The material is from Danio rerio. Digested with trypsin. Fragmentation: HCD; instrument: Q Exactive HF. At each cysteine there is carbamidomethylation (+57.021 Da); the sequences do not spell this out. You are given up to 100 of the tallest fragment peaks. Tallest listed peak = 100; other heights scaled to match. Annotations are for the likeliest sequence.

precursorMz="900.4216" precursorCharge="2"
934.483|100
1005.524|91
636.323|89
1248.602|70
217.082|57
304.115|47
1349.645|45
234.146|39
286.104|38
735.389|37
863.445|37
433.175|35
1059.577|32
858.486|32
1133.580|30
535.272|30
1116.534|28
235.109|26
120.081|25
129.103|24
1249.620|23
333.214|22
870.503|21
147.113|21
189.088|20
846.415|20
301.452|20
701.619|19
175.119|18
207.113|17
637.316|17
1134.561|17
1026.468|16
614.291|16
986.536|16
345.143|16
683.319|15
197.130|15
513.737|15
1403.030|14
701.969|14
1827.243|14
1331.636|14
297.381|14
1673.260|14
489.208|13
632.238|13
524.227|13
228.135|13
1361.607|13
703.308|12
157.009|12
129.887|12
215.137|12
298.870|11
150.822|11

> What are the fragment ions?
y1 147.11, y2 234.15, y3 333.21, y5 535.27, y6 636.32, y7 735.39, y8 863.45, y9 934.48, y10 1005.52, y11 1133.58, y12 1248.60, y13 1349.65, b2 217.08, b3 304.12, y1-H2O 129.10, y8-NH3 846.42, y13-H2O 1331.64, b3-H2O 286.10, b4-H2O 433.18, a2 189.09, int SF-CO 207.11, int QV 228.14, int SF 235.11, int TDQ 345.14, immonium F 120.08

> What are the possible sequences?
SESFTDQAAQVTSDVSK (near certain)

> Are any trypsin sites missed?
Zero.

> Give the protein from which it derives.
Dihydropteridine reductase (qdpra, A7YT77), residues 51 to 67.

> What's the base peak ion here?
m/z 934.483 is due to y9, that is, the last 9 residues (AQVTSDVSK), charge 1+.